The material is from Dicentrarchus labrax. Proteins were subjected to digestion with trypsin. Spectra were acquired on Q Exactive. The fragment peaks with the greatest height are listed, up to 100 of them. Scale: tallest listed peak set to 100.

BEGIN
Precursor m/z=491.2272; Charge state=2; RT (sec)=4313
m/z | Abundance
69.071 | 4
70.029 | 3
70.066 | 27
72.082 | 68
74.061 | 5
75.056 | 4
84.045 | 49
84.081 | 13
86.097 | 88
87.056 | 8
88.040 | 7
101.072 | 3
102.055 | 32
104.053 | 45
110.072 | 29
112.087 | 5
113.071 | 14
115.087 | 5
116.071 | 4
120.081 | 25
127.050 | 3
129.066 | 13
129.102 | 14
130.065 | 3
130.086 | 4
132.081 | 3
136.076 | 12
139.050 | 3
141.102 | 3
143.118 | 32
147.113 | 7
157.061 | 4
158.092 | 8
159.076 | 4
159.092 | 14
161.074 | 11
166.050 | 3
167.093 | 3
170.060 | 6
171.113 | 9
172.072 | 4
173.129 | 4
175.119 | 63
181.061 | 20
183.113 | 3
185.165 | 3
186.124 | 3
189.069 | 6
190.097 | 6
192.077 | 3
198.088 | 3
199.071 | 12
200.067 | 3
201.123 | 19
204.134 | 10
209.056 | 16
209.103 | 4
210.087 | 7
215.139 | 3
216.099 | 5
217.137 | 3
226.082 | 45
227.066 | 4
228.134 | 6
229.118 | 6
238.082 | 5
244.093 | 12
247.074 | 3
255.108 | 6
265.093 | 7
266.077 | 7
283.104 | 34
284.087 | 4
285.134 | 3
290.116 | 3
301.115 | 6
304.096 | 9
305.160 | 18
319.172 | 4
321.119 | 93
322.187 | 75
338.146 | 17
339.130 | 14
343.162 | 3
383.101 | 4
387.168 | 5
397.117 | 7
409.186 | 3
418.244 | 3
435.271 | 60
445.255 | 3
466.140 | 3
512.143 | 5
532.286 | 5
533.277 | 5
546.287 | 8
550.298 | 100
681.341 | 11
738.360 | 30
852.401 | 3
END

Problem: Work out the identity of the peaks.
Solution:
175.119 → y1
322.187 → y2
435.271 → y3
550.298 → y4
681.341 → y5
738.360 → y6
852.401 → y7
244.093 → b2
301.115 → b3
158.092 → y1-NH3
305.160 → y2-NH3
418.244 → y3-NH3
532.286 → y4-H2O
533.277 → y4-NH3
226.082 → b2-H2O
227.066 → b2-NH3
283.104 → b3-H2O
284.087 → b3-NH3
102.055 → a1
216.099 → a2
161.074 → internal GM-CO
172.072 → internal NG
189.069 → internal GM
201.123 → internal DI-CO
229.118 → internal DI
247.074 → internal MD
304.096 → internal GMD
84.045 → imm(E-H2O)
86.097 → imm(L/I)
87.056 → imm(N)
88.040 → imm(D)
104.053 → imm(M)
112.087 → imm(R-NH3)
120.081 → imm(F)

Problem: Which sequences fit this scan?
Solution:
1. ENGMDIFR (prob. 99%)